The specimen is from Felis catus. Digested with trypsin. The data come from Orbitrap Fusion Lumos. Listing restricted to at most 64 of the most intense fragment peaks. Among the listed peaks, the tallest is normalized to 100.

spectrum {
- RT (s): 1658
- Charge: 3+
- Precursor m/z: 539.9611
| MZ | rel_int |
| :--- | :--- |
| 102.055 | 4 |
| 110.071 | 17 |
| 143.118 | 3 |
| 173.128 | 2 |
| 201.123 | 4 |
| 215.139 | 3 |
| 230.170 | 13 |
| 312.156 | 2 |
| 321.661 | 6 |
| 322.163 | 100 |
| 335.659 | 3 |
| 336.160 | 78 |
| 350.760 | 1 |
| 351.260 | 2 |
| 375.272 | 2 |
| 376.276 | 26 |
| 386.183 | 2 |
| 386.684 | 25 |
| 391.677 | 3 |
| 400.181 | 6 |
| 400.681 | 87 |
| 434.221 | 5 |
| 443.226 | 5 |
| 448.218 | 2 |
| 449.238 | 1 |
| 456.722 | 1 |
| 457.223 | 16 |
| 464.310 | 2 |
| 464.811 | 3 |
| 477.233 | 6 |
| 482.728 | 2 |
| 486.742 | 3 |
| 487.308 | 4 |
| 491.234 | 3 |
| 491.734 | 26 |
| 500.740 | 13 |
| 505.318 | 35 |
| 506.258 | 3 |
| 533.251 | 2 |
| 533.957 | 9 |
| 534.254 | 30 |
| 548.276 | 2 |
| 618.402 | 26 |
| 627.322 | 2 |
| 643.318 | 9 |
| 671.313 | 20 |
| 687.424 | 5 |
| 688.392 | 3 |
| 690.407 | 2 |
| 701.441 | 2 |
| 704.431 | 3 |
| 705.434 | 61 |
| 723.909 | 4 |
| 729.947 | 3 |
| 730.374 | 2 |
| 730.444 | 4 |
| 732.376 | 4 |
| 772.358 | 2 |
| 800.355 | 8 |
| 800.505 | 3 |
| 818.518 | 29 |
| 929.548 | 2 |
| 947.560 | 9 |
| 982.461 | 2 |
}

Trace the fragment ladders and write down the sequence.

Given a precursor m/z of 539.9611 and a charge of 3+, the neutral mass equals 1616.861 Da.

y ions: C-terminus first, starting mass water plus a proton (19.018):
y1 376.276: +357.258 = K(+229.16)
y2 505.318: +129.042 = E
y3 618.402: +113.084 = L/I
y4 705.434: +87.032 = S
y5 818.518: +113.084 = L/I
y6 947.560: +129.042 = E
End of the y ladder to MH+: 670.31 = unidentified residues

Reading from the N-terminal end, the b series starts at a proton (1.007):
b2 477.233: +476.226 = a gap that fits C(+57.02) + S, after taking off the terminal +229.16 (order open)
b3 534.254: +57.021 = G
b4 671.313: +137.059 = H
b5 800.355: +129.042 = E

That gives (476.226 Da)GHELSLEK[TMT6plex]; these steps do not settle the rest. L is written for L/I.

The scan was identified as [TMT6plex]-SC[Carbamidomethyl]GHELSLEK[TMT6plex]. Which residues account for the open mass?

[TMT6plex]-SC[Carbamidomethyl] accounts for the 476.226 gap (calc. 476.226).
Whole peptide: calculated 1616.860 Da, measured 1616.861.

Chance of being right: 99%
Marked peaks: immonium E at 102.06, immonium H at 110.07, int. LS-CO at 173.13, int. LS at 201.12, intact tag at 230.17, b4++ at 336.16, y1 at 376.28, b5-H2O++ at 391.68, b5++ at 400.68, b6-H2O++ at 448.22, a2 at 449.24, b6++ at 457.22, b2 at 477.23, y2-H2O at 487.31, b7-H2O++ at 491.73, b7++ at 500.74, y2 at 505.32, a3 at 506.26, precursor-H2O+++ at 533.96, b3 at 534.25, b8-H2O++ at 548.28, y3 at 618.40, a4 at 643.32, b4 at 671.31, y4-H2O at 687.42, y4 at 705.43, a5 at 772.36, b5 at 800.36, y5-H2O at 800.51, y5 at 818.52, y6-H2O at 929.55, y6 at 947.56, b7-H2O at 982.46